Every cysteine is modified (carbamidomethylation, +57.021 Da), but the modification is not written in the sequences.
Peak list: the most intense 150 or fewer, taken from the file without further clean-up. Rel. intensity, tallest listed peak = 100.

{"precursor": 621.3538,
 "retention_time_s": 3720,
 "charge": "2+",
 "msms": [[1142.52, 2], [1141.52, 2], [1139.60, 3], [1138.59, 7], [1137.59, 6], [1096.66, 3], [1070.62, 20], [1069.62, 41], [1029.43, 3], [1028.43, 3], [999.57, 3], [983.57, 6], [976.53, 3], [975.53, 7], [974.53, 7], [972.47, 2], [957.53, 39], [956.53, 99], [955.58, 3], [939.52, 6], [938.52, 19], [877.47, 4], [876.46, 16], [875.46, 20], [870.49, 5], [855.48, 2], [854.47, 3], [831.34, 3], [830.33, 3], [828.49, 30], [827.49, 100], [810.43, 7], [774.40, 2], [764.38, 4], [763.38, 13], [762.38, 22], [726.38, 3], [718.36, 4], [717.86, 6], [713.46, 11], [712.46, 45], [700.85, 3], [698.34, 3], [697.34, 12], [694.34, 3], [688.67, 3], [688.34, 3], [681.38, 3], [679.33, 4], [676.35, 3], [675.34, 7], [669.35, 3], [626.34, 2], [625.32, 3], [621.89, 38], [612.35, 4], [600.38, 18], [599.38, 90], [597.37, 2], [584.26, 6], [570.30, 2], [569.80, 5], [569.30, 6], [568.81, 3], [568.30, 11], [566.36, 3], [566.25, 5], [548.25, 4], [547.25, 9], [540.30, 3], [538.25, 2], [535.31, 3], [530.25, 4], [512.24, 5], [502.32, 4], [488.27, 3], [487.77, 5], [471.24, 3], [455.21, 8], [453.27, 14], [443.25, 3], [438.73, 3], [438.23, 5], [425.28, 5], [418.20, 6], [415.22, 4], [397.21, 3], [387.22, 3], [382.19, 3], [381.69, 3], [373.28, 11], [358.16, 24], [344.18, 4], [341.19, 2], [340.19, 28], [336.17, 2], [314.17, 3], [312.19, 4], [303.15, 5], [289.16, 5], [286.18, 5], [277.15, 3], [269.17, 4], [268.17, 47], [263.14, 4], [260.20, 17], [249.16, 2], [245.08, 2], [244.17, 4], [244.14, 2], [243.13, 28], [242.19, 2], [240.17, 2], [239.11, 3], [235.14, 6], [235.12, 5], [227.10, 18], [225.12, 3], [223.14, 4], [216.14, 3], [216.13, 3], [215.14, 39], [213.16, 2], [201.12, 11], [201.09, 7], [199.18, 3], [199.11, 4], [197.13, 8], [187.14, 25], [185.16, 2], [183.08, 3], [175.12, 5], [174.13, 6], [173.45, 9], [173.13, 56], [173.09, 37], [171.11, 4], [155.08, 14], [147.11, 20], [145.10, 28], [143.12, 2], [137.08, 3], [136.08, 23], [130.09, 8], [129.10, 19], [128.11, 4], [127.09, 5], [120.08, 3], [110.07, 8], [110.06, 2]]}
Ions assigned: 129.10 -> y1-H2O; 130.09 -> y1-NH3; 145.10 -> a2; 147.11 -> y1; 155.08 -> b2-H2O; 173.09 -> b2; 187.14 -> internal TL-CO; 197.13 -> internal TL-H2O; 199.11 -> internal PE-CO; 215.14 -> internal TL; 216.14 -> internal TL iso1; 225.12 -> internal LE-H2O; 227.10 -> internal PE; 242.19 -> y2-H2O; 243.13 -> internal LE; 244.14 -> internal LE iso1; 245.08 -> internal ED; 260.20 -> y2; 268.17 -> b3-H2O; 269.17 -> b3-H2O iso1; 286.18 -> b3; 340.19 -> internal LPE; 341.19 -> internal LPE iso1; 344.18 -> internal TLE; 358.16 -> internal LED; 373.28 -> y3; 387.22 -> a4; 397.21 -> b4-H2O; 415.22 -> b4; 453.27 -> internal LPEI; 455.21 -> internal EDLP; 471.24 -> internal LEDL; 502.32 -> y4; 512.24 -> b5-H2O; 530.25 -> b5; 535.31 -> y9(2+); 599.38 -> y5; 600.38 -> y5 iso1; 612.35 -> precursor-H2O(2+); 625.32 -> b6-H2O; 712.46 -> y6; 713.46 -> y6 iso1; 827.49 -> y7; 828.49 -> y7 iso1; 938.52 -> y8-H2O; 939.52 -> y8-H2O iso1; 956.53 -> y8; 957.53 -> y8 iso1; 1069.62 -> y9; 1070.62 -> y9 iso1
Proposed peptide: ATLEDLPEIIK
Match confidence: 99%
Also possible: none close
Modifications: none; Calculated monoisotopic mass: 1240.6915 Da; Protein match: N-acetyltransferase (SMUL_1438, A0AA86ALK3); Position in protein: 8-18; Neutral mass: 1240.693 Da; Order taken from the database: A1-T2
Probably co-isolated: SITPHTDFEAEIYVLSKEEGGR [z=4] - 175.12 -> y1; 201.12 -> b2; 289.16 -> y3; 418.20 -> y4; 547.25 -> y5; 675.34 -> y6; 762.38 -> y7; 875.46 -> y8; 974.53 -> y9; 1137.59 -> y10

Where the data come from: Species in the dataset: Sulfurospirillum multivorans and Sulfurospirillum cavolei NBRC 109482. Cells lysed by bead mill; crude extract run briefly into SDS gel, band excised, reduced, alkylated, trypsin digested, ZipTip desalted; nano-LC C18 90 min gradient, Orbitrap Fusion DDA with HCD. Conditions of this sample: material: cells; extract: crude extract, short SDS gel cleanup. Enzymatic digestion was performed using trypsin. The instrument was Orbitrap Fusion, and the fragmentation method was HCD.